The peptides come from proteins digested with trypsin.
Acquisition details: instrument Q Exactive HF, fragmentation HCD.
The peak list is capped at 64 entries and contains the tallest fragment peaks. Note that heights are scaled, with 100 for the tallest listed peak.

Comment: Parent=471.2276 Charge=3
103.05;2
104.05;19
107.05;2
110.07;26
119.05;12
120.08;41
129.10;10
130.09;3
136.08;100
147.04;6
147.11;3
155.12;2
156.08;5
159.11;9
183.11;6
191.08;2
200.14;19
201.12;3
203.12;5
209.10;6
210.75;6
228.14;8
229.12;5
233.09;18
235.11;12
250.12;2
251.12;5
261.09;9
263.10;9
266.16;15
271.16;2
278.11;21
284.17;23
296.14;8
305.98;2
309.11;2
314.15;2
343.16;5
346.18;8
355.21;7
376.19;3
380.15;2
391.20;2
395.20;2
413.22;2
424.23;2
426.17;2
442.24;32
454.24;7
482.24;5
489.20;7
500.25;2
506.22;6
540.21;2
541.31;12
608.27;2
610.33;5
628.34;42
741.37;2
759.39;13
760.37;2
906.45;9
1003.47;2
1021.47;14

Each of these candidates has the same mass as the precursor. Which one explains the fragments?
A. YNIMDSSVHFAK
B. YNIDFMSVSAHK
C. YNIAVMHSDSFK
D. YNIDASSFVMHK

Choice B (YNIDFMSVSAHK). The b and y ion matches total 5 for A, 13 for B, 4 for C and 7 for D.

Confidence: 99%
Annotated peaks: 104.05 (imm(M)), 110.07 (imm(H)), 120.08 (imm(F)), 129.10 (y1-H2O), 130.09 (y1-NH3), 136.08 (imm(Y)), 147.11 (y1), 200.14 (internal NI-CO), 201.12 (internal ID-CO), 209.10 (internal AH), 228.14 (internal NI), 229.12 (internal ID), 235.11 (internal DF-CO), 250.12 (a2), 261.09 (b2-NH3), 263.10 (internal DF), 266.16 (y2-H2O), 271.16 (y5++), 278.11 (b2), 284.17 (y2), 296.14 (internal SAH), 343.16 (internal NID), 355.21 (y3), 376.19 (internal IDF), 391.20 (b3), 395.20 (internal VSAH), 424.23 (y4-H2O), 442.24 (y4), 489.20 (b4-NH3), 506.22 (b4), 541.31 (y5), 610.33 (y6-H2O), 628.34 (y6), 741.37 (y7-H2O), 759.39 (y7), 906.45 (y8), 1003.47 (y9-H2O), 1021.47 (y9)